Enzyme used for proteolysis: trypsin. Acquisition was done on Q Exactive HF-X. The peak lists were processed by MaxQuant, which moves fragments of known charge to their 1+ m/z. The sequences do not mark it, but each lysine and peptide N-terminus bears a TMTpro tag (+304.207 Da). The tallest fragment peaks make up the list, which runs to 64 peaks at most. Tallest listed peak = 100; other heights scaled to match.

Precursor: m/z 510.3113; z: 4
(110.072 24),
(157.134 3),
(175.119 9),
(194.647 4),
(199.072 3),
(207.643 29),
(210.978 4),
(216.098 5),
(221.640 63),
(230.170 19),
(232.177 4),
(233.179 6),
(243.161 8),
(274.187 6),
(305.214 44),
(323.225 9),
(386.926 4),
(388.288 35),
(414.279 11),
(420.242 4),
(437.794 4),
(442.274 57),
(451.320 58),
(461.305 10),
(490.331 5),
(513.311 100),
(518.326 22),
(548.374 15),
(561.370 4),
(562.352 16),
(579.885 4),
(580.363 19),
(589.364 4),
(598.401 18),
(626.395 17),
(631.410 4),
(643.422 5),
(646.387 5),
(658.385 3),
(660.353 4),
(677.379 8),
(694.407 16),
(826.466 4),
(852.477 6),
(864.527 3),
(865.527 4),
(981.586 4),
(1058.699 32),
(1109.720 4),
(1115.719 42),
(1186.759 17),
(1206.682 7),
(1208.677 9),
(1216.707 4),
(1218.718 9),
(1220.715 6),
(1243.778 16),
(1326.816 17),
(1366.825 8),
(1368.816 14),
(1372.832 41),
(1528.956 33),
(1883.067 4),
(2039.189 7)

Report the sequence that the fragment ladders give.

Neutral mass 2037.216 Da (precursor m/z 510.3113, 4+).

The y series is read from the C-terminus and starts from water plus a proton (19.018):
y1 451.320: +432.302 = K(+304.21)
y2 580.363: +129.043 = E
y3 694.407: +114.044 = N
y5 852.477: +158.070 = perhaps A + S, or G + T (order unknown)
Step from the last y ion to MH+: 1185.75 = a gap (residues unknown)

From the N-terminus, the b series, with one proton (1.007) as its origin:
b1 442.274: +441.267 = H with the terminal +304.21
b2 513.311: +71.037 = A
b3 626.395: +113.084 = L/I
b4 1058.699: +432.304 = K(+304.21)
b5 1115.719: +57.020 = G
b6 1186.759: +71.040 = A
b7 1243.778: +57.019 = G

b 1243.778 plus y 694.407 differs from the neutral mass plus two protons by 101.05 = T

Peptide: HALKGAGTNEK | calculated mass: 2037.215 Da. The steps do not tell L from I, so the letters chosen there are not shown by the ladders.

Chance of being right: 99%
Assigned peaks:
| m/z | ion |
|---|---|
| 110.072 | immonium H |
| 216.098 | internal-TN |
| 221.640 | b_1 2+ |
| 305.214 | tag ion |
| 414.279 | a_1 |
| 442.274 | b_1 |
| 451.320 | y_1 |
| 490.331 | internal-KG |
| 513.311 | b_2 |
| 561.370 | internal-KGA |
| 562.352 | y_2-H2O |
| 580.363 | y_2 |
| 598.401 | a_3 |
| 626.395 | b_3 |
| 677.379 | y_3-NH3 |
| 694.407 | y_3 |
| 852.477 | y_5 |
| 1058.699 | b_4 |
| 1115.719 | b_5 |
| 1186.759 | b_6 |
| 1243.778 | b_7 |
| 1326.816 | b_8-H2O |